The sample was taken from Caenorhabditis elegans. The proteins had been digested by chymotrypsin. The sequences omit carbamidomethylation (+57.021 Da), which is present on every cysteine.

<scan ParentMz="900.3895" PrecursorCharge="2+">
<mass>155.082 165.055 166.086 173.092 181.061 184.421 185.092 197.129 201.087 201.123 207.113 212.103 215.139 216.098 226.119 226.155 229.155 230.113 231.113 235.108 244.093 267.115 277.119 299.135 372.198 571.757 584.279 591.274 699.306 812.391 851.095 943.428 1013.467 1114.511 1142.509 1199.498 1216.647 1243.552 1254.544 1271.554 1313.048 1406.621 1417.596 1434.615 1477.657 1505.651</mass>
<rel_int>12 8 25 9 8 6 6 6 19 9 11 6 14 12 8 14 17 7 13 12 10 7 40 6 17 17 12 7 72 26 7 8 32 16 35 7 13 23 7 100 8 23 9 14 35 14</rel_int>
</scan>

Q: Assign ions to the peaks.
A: 166.086 -> y(1) +F, 372.198 -> b(3) +TRN, 584.279 -> b(5) +PD, 699.306 -> b(6) +D, 812.391 -> b(7) +I, 1013.467 -> b(9) +SN, 1142.509 -> b(10) +E, 571.757 -> b(10)^2, 1271.554 -> b(11) +E, 1434.615 -> b(12) +Y, 1505.651 -> b(13) +A, 277.119 -> y(2)-18, 1417.596 -> b(12)-17, 1114.511 -> a(10), 1243.552 -> a(11), 1406.621 -> a(12), 1477.657 -> a(13), 173.092 -> int(AE-28), 201.087 -> int(AE), 201.123 -> int(IS), 207.113 -> int(YA-28), 212.103 -> int(NP), 216.098 -> int(NE-28), 235.108 -> int(YA), 244.093 -> int(NE)

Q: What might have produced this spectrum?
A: TRNPDDISNEEYAEF (confident, 99%)

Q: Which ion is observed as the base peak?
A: That's b(11) at m/z 1271.554, in other words the first 11 residues (TRNPDDISNEE), charge 1+.

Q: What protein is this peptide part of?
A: Heat shock protein 90 (hsp-90, Q18688), residues 269 to 283.